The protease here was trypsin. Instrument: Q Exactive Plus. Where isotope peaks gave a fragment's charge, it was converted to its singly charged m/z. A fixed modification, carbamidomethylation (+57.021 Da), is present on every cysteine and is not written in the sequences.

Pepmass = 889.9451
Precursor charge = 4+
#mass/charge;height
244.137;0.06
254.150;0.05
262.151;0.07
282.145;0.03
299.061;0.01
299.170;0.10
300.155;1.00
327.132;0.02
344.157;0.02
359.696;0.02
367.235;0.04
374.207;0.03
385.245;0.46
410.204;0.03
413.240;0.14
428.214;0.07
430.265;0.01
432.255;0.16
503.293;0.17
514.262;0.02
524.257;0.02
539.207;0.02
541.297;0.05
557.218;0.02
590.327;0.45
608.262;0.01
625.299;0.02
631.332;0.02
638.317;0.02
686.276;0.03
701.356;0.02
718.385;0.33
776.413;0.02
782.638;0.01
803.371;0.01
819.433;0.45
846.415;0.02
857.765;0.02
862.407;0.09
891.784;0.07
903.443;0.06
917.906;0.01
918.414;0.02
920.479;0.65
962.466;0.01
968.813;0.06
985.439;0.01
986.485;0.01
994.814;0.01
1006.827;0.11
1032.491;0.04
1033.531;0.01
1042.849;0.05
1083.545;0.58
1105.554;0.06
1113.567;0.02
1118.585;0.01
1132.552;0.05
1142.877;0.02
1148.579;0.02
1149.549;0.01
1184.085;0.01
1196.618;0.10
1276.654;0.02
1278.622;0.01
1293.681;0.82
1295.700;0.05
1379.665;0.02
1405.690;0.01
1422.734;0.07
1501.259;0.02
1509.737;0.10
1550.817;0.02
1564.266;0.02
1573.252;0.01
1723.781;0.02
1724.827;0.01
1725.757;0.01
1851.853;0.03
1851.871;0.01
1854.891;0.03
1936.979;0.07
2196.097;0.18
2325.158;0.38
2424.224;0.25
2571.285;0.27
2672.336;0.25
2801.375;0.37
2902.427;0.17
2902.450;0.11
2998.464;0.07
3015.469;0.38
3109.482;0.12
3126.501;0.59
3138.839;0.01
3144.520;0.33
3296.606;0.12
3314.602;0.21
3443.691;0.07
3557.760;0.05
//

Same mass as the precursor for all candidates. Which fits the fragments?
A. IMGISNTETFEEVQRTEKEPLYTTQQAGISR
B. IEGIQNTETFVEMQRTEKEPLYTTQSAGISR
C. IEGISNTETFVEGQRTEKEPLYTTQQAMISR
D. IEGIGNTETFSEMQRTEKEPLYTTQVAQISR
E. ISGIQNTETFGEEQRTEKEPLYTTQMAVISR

It is B, IEGIQNTETFVEMQRTEKEPLYTTQSAGISR. b and y ions that find a matching peak: 6 for A, 30 for B, 8 for C, 10 for D and 3 for E.

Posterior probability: 0.99
Ion assignments: 244.137 -> y2-H2O; 262.151 -> y2; 282.145 -> b3-H2O; 299.170 -> int(GIQ); 300.155 -> b3; 344.157 -> int(QNT); 359.696 -> y7++; 374.207 -> int(PLY); 385.245 -> a4; 413.240 -> b4; 428.214 -> int(EGIQ); 432.255 -> y4; 503.293 -> y5; 541.297 -> b5; 590.327 -> y6; 638.317 -> b6-NH3; 701.356 -> y7-NH3; 718.385 -> y7; 819.433 -> y8; 857.765 -> y22+++; 903.443 -> y9-NH3; 920.479 -> y9; 986.485 -> b9; 1083.545 -> y10; 1105.554 -> y29+++; 1132.552 -> b19++; 1196.618 -> y11; 1276.654 -> y12-NH3; 1293.681 -> y12; 1405.690 -> y13-NH3; 1422.734 -> y13; 1550.817 -> y14; 1564.266 -> y27-NH3++; 2196.097 -> y19; 2325.158 -> y20; 2424.224 -> y21; 2571.285 -> y22; 2672.336 -> y23; 2801.375 -> y24; 2902.427 -> y25; 2998.464 -> y26-H2O; 3126.501 -> y27-H2O; 3144.520 -> y27; 3296.606 -> y29-H2O; 3314.602 -> y29; 3443.691 -> y30